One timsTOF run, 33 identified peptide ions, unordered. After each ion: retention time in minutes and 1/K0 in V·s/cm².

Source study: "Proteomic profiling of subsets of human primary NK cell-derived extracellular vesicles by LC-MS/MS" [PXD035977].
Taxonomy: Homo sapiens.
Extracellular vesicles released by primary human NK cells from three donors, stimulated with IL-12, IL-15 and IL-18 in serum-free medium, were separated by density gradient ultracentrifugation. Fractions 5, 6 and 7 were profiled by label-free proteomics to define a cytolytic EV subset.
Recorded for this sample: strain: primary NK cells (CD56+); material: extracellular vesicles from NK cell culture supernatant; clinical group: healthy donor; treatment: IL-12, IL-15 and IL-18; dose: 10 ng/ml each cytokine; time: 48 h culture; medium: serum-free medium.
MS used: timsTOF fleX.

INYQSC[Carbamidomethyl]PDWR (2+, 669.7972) RT 18.6 min; 1/K0 = 0.908
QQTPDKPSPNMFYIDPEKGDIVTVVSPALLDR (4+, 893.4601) RT 48.4 min; 1/K0 = 1.088
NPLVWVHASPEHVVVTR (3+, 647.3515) RT 25.8 min; 1/K0 = 0.873
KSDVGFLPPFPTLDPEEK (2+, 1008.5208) RT 43.9 min; 1/K0 = 1.188
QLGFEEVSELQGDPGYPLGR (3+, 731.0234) RT 42.1 min; 1/K0 = 0.973
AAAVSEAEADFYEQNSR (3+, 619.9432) RT 23.7 min; 1/K0 = 0.866
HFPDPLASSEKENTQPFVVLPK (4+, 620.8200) RT 34.4 min; 1/K0 = 0.950
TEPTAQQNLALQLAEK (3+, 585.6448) RT 27.4 min; 1/K0 = 0.856
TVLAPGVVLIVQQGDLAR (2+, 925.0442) RT 47.0 min; 1/K0 = 1.144
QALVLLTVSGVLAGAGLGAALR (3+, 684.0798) RT 61.7 min; 1/K0 = 1.032
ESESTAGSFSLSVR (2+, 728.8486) RT 23.7 min; 1/K0 = 0.984
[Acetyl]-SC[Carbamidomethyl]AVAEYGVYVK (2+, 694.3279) RT 22.8 min; 1/K0 = 0.972
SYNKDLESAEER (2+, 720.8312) RT 9.6 min; 1/K0 = 1.016
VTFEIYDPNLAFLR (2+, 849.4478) RT 52.7 min; 1/K0 = 1.096
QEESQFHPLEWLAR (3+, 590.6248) RT 35.8 min; 1/K0 = 0.863
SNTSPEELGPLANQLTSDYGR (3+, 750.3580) RT 36.5 min; 1/K0 = 0.863
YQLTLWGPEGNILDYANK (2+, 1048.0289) RT 51.9 min; 1/K0 = 1.197
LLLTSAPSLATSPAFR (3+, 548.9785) RT 40.0 min; 1/K0 = 0.887
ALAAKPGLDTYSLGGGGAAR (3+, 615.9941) RT 21.7 min; 1/K0 = 0.925
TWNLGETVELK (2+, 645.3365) RT 32.4 min; 1/K0 = 0.944
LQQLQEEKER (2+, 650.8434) RT 8.2 min; 1/K0 = 0.953
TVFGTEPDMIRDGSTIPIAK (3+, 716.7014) RT 34.0 min; 1/K0 = 0.945
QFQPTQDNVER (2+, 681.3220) RT 11.7 min; 1/K0 = 0.942
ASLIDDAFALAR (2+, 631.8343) RT 46.7 min; 1/K0 = 0.950
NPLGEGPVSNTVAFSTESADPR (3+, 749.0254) RT 30.8 min; 1/K0 = 1.018
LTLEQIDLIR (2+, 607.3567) RT 39.3 min; 1/K0 = 0.903
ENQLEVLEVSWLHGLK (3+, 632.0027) RT 50.1 min; 1/K0 = 0.912
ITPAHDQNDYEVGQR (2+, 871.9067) RT 10.3 min; 1/K0 = 1.061
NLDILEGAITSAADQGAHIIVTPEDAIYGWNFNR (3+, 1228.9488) RT 60.6 min; 1/K0 = 1.183
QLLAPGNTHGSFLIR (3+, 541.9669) RT 27.4 min; 1/K0 = 0.892
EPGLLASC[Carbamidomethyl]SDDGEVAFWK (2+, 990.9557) RT 41.4 min; 1/K0 = 1.151
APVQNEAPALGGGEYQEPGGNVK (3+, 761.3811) RT 31.8 min; 1/K0 = 0.928
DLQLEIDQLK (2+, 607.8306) RT 35.7 min; 1/K0 = 0.924